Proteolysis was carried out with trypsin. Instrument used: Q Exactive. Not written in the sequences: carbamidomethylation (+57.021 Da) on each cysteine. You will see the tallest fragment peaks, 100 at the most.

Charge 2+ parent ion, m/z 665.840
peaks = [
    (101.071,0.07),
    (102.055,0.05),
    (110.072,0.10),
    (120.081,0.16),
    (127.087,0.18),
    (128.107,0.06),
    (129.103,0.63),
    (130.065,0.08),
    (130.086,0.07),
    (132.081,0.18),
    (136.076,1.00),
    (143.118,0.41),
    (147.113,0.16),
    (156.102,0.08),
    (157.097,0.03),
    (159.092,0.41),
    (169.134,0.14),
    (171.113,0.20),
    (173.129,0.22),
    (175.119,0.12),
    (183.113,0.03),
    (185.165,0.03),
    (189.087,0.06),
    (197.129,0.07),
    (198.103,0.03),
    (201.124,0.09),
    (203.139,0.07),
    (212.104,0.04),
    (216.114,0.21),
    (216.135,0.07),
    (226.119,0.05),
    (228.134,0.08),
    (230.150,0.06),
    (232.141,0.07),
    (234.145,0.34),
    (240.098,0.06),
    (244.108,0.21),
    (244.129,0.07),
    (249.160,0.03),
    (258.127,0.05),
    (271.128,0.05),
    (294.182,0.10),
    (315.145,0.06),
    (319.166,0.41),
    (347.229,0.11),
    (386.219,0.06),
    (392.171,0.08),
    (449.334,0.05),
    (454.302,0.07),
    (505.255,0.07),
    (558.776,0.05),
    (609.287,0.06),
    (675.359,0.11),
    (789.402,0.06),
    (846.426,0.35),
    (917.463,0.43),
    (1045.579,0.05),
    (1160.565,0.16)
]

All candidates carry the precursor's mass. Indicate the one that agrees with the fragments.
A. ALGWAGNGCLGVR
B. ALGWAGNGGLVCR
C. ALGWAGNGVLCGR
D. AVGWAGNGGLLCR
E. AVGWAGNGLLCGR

E, peptide AVGWAGNGLLCGR.

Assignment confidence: 99%
Peak annotations: 917.46 is y9, 143.12 is a2, 159.09 is immonium W, 846.43 is y8, 171.11 is b2, 1160.57 is y11, 175.12 is y1, 675.36 is y6, 392.17 is y3, 228.13 is b3, 232.14 is y2, 505.26 is y4, 315.15 is int GWA, 789.40 is y7